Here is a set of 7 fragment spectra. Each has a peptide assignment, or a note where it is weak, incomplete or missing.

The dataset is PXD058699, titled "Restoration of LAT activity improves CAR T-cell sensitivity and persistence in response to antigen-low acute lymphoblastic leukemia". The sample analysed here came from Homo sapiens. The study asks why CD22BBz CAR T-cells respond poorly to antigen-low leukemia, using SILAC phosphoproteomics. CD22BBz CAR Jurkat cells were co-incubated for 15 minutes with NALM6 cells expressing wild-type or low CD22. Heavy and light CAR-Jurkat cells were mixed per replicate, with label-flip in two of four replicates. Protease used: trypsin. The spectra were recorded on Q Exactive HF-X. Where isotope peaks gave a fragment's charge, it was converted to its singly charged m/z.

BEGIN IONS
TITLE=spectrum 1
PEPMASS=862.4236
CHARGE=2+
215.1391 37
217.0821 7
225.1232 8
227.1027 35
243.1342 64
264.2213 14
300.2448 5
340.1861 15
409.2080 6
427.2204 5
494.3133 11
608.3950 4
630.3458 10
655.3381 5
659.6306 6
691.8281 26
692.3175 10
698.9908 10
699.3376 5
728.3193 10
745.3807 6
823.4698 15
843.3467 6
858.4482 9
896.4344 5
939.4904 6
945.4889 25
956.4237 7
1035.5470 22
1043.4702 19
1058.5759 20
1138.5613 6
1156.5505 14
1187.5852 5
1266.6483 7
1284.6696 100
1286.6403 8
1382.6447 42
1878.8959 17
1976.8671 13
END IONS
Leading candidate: ELVPELSLDTGT[Phospho]LEK (prob. 60%) / ELVPELSLDT[Phospho]GTLEK (prob. 40%)
Same sequence; the site is what is uncertain.
Protein's organism: Homo sapiens
Annotated peaks (best match): 215.1391 a2, 217.0821 internal DT, 225.1232 b2-18, 227.1027 internal PE, 243.1342 b2, 340.1861 internal PEL, 427.2204 internal PELS, 630.3458 y6-98, 691.8281 y12^2, 728.3193 y6, 745.3807 y7-98, 843.3467 y7, 858.4482 y8-98, 945.4889 y9-98, 956.4237 y8, 1043.4702 y9, 1058.5759 y10-98, 1138.5613 y10-18, 1156.5505 y10, 1284.6696 y12-98, 1382.6447 y12

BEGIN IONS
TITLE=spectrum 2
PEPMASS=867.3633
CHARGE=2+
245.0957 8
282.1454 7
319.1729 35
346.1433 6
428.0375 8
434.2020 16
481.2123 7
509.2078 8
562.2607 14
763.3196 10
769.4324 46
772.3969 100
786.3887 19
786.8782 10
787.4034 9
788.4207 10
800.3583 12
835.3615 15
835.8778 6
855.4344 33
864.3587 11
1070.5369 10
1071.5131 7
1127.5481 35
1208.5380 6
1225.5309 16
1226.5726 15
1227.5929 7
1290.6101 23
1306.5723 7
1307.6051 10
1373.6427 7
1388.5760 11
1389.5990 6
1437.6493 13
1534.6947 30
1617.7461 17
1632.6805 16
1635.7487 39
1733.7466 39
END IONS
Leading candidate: TPM[Oxidation]YGSQT[Phospho]PLQDGSR (prob. 95%)
Modified residues: oxidation on M3 and phosphorylation on T8; Theoretical neutral mass: 1732.7128 Da; Precursor error: -0.4 ppm; Matched intensity: 60%; Backbone bonds with an ion: 7 of 14; Protein's organism: Homo sapiens
Annotated peaks: 245.0957 internal PM[Oxidation], 282.1454 b3-64, 319.1729 y3, 346.1433 b3, 434.2020 y4, 481.2123 a4, 509.2078 b4, 562.2607 y5, 763.3196 b7-18, 772.3969 y7, 835.3615 parent-64^2, 855.4344 y8-98, 864.3587 b8-98, 1070.5369 y10-98, 1127.5481 y11-98, 1225.5309 y11, 1290.6101 y12-98, 1388.5760 y12, 1437.6493 y13-98, 1534.6947 y14-98, 1632.6805 y14

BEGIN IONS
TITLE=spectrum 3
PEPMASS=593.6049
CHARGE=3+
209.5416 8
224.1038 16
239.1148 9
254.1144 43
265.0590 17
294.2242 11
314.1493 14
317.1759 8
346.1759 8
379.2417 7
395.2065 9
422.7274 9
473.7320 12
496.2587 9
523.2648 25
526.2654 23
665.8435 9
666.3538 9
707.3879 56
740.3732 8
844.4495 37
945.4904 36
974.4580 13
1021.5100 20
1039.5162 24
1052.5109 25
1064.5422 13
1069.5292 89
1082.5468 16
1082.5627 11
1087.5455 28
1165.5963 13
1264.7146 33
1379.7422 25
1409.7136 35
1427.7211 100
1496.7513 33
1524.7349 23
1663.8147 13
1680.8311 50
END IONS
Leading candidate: S[Phospho]PSPFTHTHLAQGYR (prob. 70%) / SPS[Phospho]PFTHTHLAQGYR (prob. 30%)
Same sequence; the site is what is uncertain.
Protein's organism: Homo sapiens
Annotated peaks (best match): 239.1148 internal TH, 254.1144 b3-98, 265.0590 b2, 346.1759 internal PFT, 395.2065 y3, 422.7274 y7^2, 523.2648 y4, 665.8435 y11^2, 707.3879 y6, 844.4495 y7, 945.4904 y8, 974.4580 b9-98, 1064.5422 y9-18, 1082.5468 y9, 1087.5455 b10-98, 1165.5963 y10-18, 1409.7136 y12-18, 1427.7211 y12, 1496.7513 y13-18

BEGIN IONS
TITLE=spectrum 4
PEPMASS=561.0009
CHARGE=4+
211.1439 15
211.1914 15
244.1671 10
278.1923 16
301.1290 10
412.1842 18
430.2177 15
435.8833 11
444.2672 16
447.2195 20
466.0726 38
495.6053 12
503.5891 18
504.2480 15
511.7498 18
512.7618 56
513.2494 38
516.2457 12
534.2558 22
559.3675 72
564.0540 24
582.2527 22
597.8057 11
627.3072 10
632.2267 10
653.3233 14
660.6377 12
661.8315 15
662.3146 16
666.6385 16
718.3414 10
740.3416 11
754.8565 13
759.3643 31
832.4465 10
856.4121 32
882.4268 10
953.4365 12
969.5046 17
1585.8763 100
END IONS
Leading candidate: KPLTTSGFHHSEEGTSSSGS[Phospho]K (prob. 35%) / KPLTTSGFHHSEEGTSSS[Phospho]GSK (prob. 30%) / KPLTTSGFHHSEEGTSS[Phospho]SGSK (prob. 20%)
Same sequence; the site is what is uncertain.
Protein's organism: Homo sapiens
Annotated peaks (best match): 447.2195 y5-98, 534.2558 y6-98, 632.2267 y6, 653.3233 b12-17^2, 661.8315 b12^2, 754.8565 b14^2, 832.4465 b8, 969.5046 b9

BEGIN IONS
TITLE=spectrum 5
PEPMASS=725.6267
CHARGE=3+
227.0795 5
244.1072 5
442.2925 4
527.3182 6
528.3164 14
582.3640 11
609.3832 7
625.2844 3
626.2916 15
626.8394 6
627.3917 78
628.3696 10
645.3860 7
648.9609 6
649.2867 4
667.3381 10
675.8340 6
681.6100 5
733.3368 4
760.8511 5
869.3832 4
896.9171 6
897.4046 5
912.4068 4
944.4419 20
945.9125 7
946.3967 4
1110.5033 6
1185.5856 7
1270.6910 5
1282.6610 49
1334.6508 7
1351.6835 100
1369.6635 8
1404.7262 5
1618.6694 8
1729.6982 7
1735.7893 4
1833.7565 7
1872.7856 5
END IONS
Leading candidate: WGSQGNRT[Phospho]PS[Phospho]PNSNEQQK (prob. 55%) / WGS[Phospho]QGNRTPS[Phospho]PNSNEQQK (prob. 25%) / WGS[Phospho]QGNRT[Phospho]PSPNSNEQQK (prob. 10%)
Same sequence; the site is what is uncertain.
Protein's organism: Homo sapiens
Annotated peaks (best match): 244.1072 b2, 733.3368 y6, 944.4419 y8, 945.9125 y17-98^2, 1110.5033 y10-98, 1618.6694 y14-98, 1833.7565 y16-98

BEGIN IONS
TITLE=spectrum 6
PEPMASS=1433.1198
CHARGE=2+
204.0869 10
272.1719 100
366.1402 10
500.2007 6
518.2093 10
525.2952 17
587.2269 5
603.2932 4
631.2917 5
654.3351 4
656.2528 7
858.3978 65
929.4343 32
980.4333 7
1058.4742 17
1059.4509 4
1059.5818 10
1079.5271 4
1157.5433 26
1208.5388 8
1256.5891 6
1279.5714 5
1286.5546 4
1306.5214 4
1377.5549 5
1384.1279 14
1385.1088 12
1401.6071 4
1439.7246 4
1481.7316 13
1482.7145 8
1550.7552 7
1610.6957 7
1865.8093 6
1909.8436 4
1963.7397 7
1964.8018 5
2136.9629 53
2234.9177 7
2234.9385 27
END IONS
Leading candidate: LSDSDIPGSSEES[Phospho]PQVVEAPGTESDPR (prob. 85%)
Modified residues: phosphorylation on S13; Theoretical neutral mass: 2864.2237 Da; Precursor error: +0.5 ppm; Matched intensity: 71%; Backbone bonds with an ion: 8 of 26; Protein's organism: Homo sapiens
Annotated peaks: 272.1719 y2, 500.2007 b5-18, 518.2093 b5, 587.2269 internal PGSSEE, 631.2917 b6, 858.3978 y8, 929.4343 y9, 1058.4742 y10, 1157.5433 y11, 1286.5546 b13-98, 1384.1279 parent-98^2, 1481.7316 y14, 1550.7552 y15-98, 1610.6957 b16-98, 1909.8436 b19-98, 2136.9629 y21-98, 2234.9385 y21

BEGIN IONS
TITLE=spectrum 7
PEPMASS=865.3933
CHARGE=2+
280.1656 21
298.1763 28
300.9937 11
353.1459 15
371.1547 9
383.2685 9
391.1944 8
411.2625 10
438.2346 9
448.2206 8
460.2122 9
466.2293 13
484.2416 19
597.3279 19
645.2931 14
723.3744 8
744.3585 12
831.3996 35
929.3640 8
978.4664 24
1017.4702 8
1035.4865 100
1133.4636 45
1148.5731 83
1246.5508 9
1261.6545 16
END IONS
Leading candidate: ADPSLLGFSVNAS[Phospho]SER (prob. 85%) / ADPSLLGFSVNASS[Phospho]ER (prob. 10%)
Same sequence; the site is what is uncertain.
Modified residues: phosphorylation on S13; Theoretical neutral mass: 1728.7720 Da; Precursor error: +0.0 ppm; Matched intensity: 92%; Backbone bonds with an ion: 4 of 15; Protein's organism: Homo sapiens
Annotated peaks (best match): 280.1656 internal PSL-18, 298.1763 internal PSL, 353.1459 b4-18, 371.1547 b4, 391.1944 y3, 411.2625 internal PSLL, 448.2206 internal FSVN, 460.2122 y4-98, 466.2293 b5-18, 484.2416 b5, 597.3279 b6, 645.2931 y6-98, 723.3744 y14-98^2, 744.3585 y7-98, 831.3996 y8-98, 978.4664 y9-98, 1035.4865 y10-98, 1133.4636 y10, 1148.5731 y11-98, 1246.5508 y11, 1261.6545 y12-98